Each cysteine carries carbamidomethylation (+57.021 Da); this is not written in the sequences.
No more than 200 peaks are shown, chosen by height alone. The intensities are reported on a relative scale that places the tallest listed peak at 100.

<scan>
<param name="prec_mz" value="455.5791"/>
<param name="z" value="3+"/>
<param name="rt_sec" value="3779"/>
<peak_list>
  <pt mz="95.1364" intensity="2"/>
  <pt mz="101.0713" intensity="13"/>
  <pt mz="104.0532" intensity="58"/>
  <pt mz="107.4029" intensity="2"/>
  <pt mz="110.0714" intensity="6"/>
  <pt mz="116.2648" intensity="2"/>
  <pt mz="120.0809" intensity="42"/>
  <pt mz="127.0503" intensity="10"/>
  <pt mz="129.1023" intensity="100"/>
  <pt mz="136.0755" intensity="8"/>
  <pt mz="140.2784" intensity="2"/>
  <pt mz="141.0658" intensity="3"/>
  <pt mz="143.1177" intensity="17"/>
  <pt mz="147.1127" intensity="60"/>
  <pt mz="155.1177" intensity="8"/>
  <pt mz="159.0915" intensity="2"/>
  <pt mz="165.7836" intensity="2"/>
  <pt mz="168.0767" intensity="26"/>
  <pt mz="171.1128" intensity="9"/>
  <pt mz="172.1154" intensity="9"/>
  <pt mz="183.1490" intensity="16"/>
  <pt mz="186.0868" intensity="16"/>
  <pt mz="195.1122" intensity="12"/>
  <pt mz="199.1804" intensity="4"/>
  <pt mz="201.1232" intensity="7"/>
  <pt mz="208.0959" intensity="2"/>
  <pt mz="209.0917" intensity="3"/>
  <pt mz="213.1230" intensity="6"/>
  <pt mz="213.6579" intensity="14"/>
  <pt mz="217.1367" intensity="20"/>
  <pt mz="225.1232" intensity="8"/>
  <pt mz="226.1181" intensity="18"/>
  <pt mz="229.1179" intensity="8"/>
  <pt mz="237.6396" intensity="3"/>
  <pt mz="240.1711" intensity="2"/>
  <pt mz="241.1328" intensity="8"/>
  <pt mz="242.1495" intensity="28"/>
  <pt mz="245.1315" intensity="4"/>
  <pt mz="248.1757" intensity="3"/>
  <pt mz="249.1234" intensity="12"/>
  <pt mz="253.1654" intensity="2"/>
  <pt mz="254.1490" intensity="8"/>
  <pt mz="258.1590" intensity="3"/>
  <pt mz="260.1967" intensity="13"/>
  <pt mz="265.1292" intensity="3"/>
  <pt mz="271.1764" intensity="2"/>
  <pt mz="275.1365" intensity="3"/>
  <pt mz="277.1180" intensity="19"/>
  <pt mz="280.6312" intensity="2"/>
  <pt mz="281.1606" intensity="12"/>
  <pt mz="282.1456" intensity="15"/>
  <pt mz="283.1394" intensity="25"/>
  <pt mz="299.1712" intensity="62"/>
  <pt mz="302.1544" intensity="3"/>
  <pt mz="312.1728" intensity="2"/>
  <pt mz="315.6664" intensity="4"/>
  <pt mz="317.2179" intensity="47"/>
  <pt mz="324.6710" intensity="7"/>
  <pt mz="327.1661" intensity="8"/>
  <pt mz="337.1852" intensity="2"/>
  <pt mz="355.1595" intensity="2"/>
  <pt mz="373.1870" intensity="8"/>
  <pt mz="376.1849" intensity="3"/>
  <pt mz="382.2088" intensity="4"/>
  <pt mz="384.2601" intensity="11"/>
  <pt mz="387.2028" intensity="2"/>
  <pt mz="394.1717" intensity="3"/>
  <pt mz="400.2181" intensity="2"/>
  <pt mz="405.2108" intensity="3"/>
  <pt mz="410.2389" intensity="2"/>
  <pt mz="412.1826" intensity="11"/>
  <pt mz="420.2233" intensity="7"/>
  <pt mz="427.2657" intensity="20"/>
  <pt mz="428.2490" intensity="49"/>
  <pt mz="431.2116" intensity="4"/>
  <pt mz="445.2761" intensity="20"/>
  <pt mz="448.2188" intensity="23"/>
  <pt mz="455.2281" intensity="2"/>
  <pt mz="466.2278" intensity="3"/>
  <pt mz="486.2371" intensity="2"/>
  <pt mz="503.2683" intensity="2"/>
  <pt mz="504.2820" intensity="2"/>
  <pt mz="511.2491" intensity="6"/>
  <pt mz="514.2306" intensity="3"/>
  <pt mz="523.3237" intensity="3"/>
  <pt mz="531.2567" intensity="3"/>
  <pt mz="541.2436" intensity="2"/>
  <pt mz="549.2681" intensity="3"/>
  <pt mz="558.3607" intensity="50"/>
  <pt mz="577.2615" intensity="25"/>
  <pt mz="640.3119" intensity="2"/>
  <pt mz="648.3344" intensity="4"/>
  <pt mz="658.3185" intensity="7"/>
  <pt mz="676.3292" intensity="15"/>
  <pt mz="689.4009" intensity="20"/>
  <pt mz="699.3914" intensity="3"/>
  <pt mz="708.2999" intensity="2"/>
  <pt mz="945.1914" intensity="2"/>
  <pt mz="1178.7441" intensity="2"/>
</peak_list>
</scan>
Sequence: GDKFEVMLQGIK - 99%
Molecular formula: C61H101N15O18S | Mass error: -1.1 ppm | Share of listed intensity explained: 59% | Backbone bonds with an ion: 8 of 11 | From protein: Gamma-glutamyl phosphate reductase (PRO2, P54885) | Order not fixed by the main ion series: G1-F4
Marked peaks: 101.07 = imm. Q, 104.05 = imm. M, 120.08 = imm. F, 129.10 = y1-H2O, 147.11 = y1, 260.20 = y2, 283.14 = b3-H2O, 299.17 = int. LQG, 317.22 = y3, 373.19 = int. MLQ, 376.18 = int. FEV, 387.20 = int. KFE-H2O, 405.21 = int. KFE, 420.22 = a4, 427.27 = y4-H2O, 428.25 = y4-NH3, 445.28 = y4, 448.22 = b4, 504.28 = int. KFEV, 549.27 = a5, 558.36 = y5, 577.26 = b5, 648.33 = a6, 658.32 = b6-H2O, 676.33 = b6, 689.40 = y6

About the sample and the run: Sample source (organism): Saccharomyces cerevisiae. Sample details: medium: YPD. The digest was prepared with trypsin. Tandem mass spectra were obtained on Q Exactive HF.